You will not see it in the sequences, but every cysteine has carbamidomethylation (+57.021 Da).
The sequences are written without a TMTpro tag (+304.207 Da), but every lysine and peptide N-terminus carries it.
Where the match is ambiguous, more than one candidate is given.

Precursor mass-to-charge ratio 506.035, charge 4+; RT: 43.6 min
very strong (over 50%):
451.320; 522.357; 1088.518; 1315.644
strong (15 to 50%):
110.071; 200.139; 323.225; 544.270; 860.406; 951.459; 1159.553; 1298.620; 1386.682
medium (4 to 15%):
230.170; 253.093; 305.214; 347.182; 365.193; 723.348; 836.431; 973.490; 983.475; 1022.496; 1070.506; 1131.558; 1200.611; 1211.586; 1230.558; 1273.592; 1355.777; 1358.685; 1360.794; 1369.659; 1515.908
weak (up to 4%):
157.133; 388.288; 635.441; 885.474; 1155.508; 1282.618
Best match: NIHDTSDLDAIAK
Conf.: 99%
Mods: only the fixed ones | Elemental formula: C75[13C]14H147N19[15N]4O29 | Bond coverage: 7 of 12 | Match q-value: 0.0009 | Measured neutral mass: 2020.111 Da | Residues the ladder does not order: N1-T5, S6-D7
Peak identities:
mz,ion
110.07,H immonium
253.09,HD internal
305.21,whole tag
451.32,y1
522.36,y2
544.27,b7++
635.44,y3
885.47,b5
1070.51,b7-NH3
1200.61,b8
1298.62,b9-NH3
1315.64,b9
1358.69,a10
1369.66,b10-NH3
1386.68,b10

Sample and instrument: The sample material stems from Rattus norvegicus. Sample details: material: hippocampus; time: young adult (8 weeks old at start); tmt mix: ethanol gavage and water gavage rats; fraction: 20. Digestion protease: trypsin. Mass spectrometer: Q Exactive HF.